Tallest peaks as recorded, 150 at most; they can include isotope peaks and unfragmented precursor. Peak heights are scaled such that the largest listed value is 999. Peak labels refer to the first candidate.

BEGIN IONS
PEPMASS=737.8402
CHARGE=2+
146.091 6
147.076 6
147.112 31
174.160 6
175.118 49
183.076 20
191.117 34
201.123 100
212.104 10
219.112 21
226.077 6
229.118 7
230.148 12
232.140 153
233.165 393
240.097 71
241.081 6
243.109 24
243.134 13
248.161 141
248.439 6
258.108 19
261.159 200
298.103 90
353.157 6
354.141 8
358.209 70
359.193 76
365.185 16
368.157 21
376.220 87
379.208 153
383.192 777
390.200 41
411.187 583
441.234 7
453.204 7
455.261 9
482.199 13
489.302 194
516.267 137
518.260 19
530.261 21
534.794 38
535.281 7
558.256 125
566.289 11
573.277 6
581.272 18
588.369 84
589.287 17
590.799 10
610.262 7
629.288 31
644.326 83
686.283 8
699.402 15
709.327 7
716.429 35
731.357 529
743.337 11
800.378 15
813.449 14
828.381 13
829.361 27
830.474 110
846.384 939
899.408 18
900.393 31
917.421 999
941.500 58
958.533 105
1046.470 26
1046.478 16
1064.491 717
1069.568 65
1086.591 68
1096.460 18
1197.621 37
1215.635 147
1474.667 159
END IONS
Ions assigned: {"175.118": "y1", "183.076": "b2", "191.117": "internal FA-CO", "201.123": "internal DI-CO", "219.112": "internal FA", "229.118": "internal DI", "232.140": "y2", "233.165": "internal IF-CO", "261.159": "internal IF", "298.103": "b3", "353.157": "internal SQH", "379.208": "y3", "383.192": "a4", "411.187": "b4", "516.267": "y4", "530.261": "a5", "558.256": "b5", "589.287": "y10(2+)", "629.288": "b6", "644.326": "y5", "731.357": "y6", "828.381": "y7-H2O", "829.361": "y7-NH3", "846.384": "y7", "899.408": "y8-H2O", "900.393": "y8-NH3", "917.421": "y8", "1046.478": "y9-H2O", "1064.491": "y9", "1096.460": "b10", "1474.667": "parent"}
Ranked matches:
1. (pyro)-QADIFADSQHFGR, probability 99%
PTMs: cyclisation to pyroglutamate on the N-terminus; Molecular formula: C65H91N19O21; Monoisotopic mass: 1473.6637 Da; Precursor mass error: +1.5 ppm; Matched intensity: 78%; Backbone bonds with an ion: 11 of 12; Precursor neutral mass: 1473.666 Da

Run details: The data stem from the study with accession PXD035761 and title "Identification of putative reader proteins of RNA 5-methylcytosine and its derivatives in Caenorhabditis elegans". Sampled organism(s): Caenorhabditis elegans. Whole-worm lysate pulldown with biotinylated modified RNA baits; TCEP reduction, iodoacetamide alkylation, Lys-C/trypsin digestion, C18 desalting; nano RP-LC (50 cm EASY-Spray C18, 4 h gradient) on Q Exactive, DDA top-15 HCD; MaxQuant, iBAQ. Conditions of this sample: material: whole worm lysate, RNA bait pulldown; time: gravid adult; medium: NGM plates with E. coli HB101. Protein digestion was performed with trypsin. The mass spectrometer was Q Exactive. Note that fragments of known charge are reported as if singly charged.